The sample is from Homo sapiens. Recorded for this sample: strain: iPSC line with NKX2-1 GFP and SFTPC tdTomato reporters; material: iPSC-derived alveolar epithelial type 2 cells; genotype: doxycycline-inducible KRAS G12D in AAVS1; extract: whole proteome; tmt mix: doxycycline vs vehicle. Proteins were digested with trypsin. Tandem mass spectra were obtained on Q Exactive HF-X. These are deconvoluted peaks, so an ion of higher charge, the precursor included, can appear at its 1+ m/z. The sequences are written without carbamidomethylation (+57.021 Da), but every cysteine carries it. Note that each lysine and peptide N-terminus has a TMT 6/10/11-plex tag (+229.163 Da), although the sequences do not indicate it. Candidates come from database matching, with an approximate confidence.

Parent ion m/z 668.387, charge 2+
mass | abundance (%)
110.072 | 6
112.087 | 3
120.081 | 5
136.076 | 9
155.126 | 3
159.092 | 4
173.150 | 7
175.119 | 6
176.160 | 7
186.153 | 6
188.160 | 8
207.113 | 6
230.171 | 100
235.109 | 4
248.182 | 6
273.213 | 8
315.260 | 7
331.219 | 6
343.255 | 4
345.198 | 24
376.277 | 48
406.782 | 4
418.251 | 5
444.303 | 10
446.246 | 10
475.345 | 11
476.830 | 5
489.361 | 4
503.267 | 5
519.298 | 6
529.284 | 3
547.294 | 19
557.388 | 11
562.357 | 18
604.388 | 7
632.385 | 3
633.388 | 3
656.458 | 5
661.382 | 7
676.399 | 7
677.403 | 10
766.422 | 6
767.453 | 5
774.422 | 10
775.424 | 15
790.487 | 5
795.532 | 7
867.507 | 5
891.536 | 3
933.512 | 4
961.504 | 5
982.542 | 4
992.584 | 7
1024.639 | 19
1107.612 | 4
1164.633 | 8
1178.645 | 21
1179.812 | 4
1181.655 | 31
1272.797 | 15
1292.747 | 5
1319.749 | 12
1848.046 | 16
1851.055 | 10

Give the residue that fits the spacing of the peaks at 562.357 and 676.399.
They sit 114.042 apart, and that matches asparagine (N) (residue mass 114.043).

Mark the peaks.
376.277 → y1 +K
562.357 → y2 +W
676.399 → y3 +N
345.198 → b1 +D
446.246 → b2 +T
547.294 → b3 +T
774.422 → b5 +LN
529.284 → b3-H2O
418.251 → a2
519.298 → a3
159.092 → immonium W
230.171 → intact tag

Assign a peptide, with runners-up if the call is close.
DTTLNWK
Match confidence: 99%
Next best: none

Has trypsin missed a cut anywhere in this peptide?
None were missed.

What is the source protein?
Thymidylate kinase (DTYMK, P23919), residues 170 to 176.

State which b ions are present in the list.
b1, b2, b3 and b5.

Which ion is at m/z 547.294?
The ion b3 accounts for m/z 547.294: the first 3 residues (DTT), charge 1+.